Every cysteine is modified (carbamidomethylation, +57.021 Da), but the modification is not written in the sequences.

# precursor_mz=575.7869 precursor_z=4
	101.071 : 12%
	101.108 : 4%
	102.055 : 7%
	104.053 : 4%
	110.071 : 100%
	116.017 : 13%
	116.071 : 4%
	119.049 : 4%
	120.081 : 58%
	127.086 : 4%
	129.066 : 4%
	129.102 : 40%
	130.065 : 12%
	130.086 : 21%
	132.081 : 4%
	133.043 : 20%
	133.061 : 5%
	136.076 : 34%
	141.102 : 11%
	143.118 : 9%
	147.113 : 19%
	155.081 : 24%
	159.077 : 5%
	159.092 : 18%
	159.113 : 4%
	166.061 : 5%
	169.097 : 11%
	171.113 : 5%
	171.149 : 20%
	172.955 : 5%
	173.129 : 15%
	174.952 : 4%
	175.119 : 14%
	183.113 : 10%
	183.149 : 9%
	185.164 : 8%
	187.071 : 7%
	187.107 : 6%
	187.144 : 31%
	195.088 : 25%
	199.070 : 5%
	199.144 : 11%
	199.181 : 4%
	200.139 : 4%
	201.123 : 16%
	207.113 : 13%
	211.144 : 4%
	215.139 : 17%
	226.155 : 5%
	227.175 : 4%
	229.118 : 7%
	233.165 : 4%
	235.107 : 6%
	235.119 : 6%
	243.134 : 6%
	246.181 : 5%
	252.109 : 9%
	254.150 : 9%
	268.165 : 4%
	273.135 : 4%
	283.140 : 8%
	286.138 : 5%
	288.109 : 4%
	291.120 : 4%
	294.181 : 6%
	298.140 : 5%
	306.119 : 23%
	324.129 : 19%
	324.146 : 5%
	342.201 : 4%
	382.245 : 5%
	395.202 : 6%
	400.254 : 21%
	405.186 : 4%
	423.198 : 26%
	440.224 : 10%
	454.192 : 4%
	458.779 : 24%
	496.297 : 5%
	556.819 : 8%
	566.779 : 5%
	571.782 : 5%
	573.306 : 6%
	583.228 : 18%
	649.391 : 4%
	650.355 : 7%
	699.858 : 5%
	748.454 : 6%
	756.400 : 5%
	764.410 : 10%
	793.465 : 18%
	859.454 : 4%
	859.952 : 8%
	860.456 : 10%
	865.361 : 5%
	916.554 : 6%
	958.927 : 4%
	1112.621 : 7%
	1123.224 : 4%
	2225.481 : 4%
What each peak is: 147.113 y(1), 246.181 y(2), 400.254 y(4), 1112.621 y(11), 556.819 y(11)++, 859.454 y(16)++, 573.306 y(16)+++, 195.088 b(2), 324.129 b(3), 423.198 b(4), 583.228 b(5), 865.361 b(8), 129.102 y(1)-H2O, 130.086 y(1)-NH3, 382.245 y(4)-H2O, 306.119 b(3)-H2O, 405.186 b(4)-H2O, 395.202 a(4), 254.150 int. PGV, 283.140 int. PAN, 286.138 int. GEV, 101.108 imm K, 102.055 imm E, 110.071 imm H, 133.043 imm C(cam), 159.092 imm W, 859.952 y(16)++ isotope, 860.456 y(16)++ 2nd isotope
Proposed sequence: HGEVCPANWHPGSETIKPGVK - fairly high
Modified residues: only the fixed ones; Matched intensity: 41%; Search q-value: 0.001; Neutral mass: 2299.118 Da; Order not fixed by the main ion series: H1-G2, P6-N8, W9-H10, P11-K17, P18-G19

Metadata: Derived from Brugia malayi. Protein cleavage by trypsin. Tandem mass spectra were obtained on Q Exactive by means of HCD fragmentation.